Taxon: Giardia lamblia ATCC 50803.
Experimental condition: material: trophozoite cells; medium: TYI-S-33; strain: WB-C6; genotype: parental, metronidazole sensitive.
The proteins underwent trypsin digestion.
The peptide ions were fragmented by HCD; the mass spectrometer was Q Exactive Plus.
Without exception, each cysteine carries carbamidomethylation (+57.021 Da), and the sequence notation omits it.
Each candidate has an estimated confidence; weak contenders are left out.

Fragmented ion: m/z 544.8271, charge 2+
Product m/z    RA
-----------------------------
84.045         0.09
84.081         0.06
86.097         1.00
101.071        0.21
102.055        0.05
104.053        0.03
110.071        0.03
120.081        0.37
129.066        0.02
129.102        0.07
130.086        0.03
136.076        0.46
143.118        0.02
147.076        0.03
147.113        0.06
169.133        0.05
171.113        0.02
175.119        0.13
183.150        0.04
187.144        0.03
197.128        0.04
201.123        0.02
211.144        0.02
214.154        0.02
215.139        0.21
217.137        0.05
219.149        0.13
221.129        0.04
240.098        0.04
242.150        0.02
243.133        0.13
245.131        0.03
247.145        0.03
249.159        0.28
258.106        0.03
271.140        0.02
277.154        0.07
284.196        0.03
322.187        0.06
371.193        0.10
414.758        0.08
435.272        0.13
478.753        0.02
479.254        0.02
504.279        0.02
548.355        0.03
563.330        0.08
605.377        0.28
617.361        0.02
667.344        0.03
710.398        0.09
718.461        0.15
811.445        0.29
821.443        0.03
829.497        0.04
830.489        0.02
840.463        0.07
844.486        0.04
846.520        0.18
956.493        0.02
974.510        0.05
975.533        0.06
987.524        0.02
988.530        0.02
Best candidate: LEQLGLLFR (0.99)
Modified residues: none
Monoisotopic mass: 1087.6390 Da
Share of listed intensity explained: 56%
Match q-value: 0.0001
Protein match: Histidyl-tRNA synthetase (GL50803_0022808, A8B6T4)
Location: 704-712
Ion assignments: 175.119 (y1) | 322.187 (y2) | 435.272 (y3) | 548.355 (y4) | 605.377 (y5) | 718.461 (y6) | 846.520 (y7) | 243.133 (b2) | 371.193 (b3) | 829.497 (y7-NH3) | 215.139 (a2) | 143.118 (LG-CO internal) | 171.113 (LG internal) | 214.154 (QL-CO internal) | 240.098 (EQ-H2O internal) | 242.150 (QL internal) | 258.106 (EQ internal) | 284.196 (LGL internal) | 84.045 (immonium E-H2O) | 86.097 (immonium L/I) | 101.071 (immonium Q) | 102.055 (immonium E) | 120.081 (immonium F)
Likely co-fragmented peptide: LYTFQFLR [z=2] - 277.154 (b2) | 563.330 (y4) | 710.398 (y5) | 811.445 (y6) | 974.510 (y7)